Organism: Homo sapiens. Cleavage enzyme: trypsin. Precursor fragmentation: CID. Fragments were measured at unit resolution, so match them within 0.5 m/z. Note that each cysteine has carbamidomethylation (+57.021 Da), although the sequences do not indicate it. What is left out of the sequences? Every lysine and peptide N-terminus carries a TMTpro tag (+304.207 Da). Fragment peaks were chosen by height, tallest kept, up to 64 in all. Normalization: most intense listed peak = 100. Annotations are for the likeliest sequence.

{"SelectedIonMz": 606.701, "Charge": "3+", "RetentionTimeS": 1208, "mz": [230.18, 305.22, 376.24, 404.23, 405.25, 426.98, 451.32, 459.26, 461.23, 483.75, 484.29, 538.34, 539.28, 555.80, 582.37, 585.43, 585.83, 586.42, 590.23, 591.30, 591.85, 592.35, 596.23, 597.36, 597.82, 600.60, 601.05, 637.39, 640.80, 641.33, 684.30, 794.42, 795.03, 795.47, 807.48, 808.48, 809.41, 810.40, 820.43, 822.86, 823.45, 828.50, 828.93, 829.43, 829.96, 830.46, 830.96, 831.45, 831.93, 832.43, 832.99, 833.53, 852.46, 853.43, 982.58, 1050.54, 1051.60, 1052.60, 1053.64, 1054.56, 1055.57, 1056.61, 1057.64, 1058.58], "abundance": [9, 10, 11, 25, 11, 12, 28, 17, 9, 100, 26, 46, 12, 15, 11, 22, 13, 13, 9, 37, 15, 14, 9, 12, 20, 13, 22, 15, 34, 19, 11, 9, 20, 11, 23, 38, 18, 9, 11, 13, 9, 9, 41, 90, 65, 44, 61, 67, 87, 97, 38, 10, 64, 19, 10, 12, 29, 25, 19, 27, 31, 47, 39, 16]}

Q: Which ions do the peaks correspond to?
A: y1 +K 451.32; y2 +S 538.34; y3 +V 637.39; y5 +SA 795.47; y6 +G 852.46; y6 2+ 426.98; b3 2+ +KND 483.75; b5 2+ +GS 555.80; b6 2+ +A 591.30; b7 2+ +V 640.80; b8 2+ +S 684.30; prec-H2O 3+ 601.05; y2 isotope 539.28; y6 isotope 853.43

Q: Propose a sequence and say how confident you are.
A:
- KNDGSAVSK - firm, 99%

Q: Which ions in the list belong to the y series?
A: y1, y2, y3, y5 and y6.

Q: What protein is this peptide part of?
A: E3 ubiquitin-protein ligase RBBP6 (RBBP6, Q7Z6E9), residues 1022 to 1030.

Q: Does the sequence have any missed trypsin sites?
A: 1; cleavage was missed after K1.